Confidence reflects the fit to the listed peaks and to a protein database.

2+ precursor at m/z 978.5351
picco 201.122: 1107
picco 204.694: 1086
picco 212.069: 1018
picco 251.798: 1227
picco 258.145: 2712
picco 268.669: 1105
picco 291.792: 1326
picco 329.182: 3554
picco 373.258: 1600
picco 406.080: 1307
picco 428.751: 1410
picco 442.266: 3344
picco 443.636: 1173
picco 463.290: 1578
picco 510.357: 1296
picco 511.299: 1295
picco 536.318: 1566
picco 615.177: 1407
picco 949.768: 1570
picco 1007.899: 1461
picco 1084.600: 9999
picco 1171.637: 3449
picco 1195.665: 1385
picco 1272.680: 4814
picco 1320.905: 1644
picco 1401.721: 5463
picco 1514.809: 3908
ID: AISGILETSPGLSVEEVVR
Chance of being right: 90%
Other contenders: none close
Mods: none | Molecular formula: C85H146N22O30 | Share of listed intensity explained: 64% | Bonds covered: 7 of 18 | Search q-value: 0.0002 | Source protein: Holliday junction branch migration complex subunit RuvA (ruvA, Q8KFR0) | Species: Chlorobaculum tepidum | Measured neutral mass: 1955.056 Da | Order taken from the database: A1-G4, P10-E16, V17-R19
Explained peaks: 1084.600 [y10]; 1401.721 [y13]; 1272.680 [y12]; 1514.809 [y14]; 329.182 [b4]; 1171.637 [y11]; 442.266 [b5]; 258.145 [int(ISG)]; 373.258 [y3]; 201.122 [int(IS)]

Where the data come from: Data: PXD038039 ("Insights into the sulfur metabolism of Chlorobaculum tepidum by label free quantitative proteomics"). The origin of the sample is Chlorobaculum tepidum TLS. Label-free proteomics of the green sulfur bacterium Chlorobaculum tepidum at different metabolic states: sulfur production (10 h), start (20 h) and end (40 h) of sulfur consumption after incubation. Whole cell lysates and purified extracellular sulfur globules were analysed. The sample: material: extracellular sulfur globules; time: 40 hours post incubation. enzyme=trypsin. Fragmentation | HCD.